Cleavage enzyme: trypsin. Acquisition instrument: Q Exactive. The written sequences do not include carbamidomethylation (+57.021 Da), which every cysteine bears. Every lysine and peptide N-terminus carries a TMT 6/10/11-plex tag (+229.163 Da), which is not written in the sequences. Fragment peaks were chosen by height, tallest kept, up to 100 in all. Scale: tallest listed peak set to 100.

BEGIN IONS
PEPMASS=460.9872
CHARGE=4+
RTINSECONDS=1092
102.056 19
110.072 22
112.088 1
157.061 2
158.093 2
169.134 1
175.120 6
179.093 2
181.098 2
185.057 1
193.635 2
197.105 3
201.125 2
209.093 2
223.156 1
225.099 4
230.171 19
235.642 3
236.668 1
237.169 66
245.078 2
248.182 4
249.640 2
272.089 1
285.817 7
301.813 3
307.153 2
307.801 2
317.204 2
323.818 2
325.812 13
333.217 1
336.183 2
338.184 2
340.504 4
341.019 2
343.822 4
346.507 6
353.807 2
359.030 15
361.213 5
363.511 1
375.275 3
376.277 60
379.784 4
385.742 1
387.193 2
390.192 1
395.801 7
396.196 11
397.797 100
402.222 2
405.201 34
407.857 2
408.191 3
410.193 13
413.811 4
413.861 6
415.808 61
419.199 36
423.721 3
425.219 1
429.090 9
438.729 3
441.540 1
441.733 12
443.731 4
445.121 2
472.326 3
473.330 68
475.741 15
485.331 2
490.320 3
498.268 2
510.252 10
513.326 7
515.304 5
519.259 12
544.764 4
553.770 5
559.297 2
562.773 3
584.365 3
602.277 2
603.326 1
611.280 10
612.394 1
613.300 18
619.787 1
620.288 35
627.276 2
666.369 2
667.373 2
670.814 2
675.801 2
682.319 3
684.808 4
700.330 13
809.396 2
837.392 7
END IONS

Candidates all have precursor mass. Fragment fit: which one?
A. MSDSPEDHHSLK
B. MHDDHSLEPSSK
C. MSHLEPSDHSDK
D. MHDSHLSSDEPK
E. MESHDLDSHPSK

Choice D, MHDSHLSSDEPK. Matched b and y ions per candidate: 2 for A, 6 for B, 2 for C, 18 for D and 2 for E.

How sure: 99%
Peak annotations:
473.330: y2
237.169: y2 2+
376.277: y1
419.199: b5 2+
620.288: b9 2+
110.072: H immonium
230.171: whole tag
102.056: E immonium
613.300: b3
475.741: b6 2+
700.330: b4
410.193: b5-H2O 2+
519.259: b7 2+
510.252: b7-H2O 2+
611.280: b9-H2O 2+
837.392: b5
413.861: b9 3+
346.507: b7 3+
361.213: b1
553.770: b8-H2O 2+
684.808: b10 2+
225.099: internal-SH
682.319: b4-H2O
584.365: y3-H2O
562.773: b8 2+
197.105: internal-SH-CO
498.268: b2
245.078: internal-DE
338.184: internal-SHL
307.153: b3 2+
809.396: a5
201.125: internal-LS
675.801: b10-H2O 2+
249.640: b2 2+
333.217: a1
425.219: internal-SHLS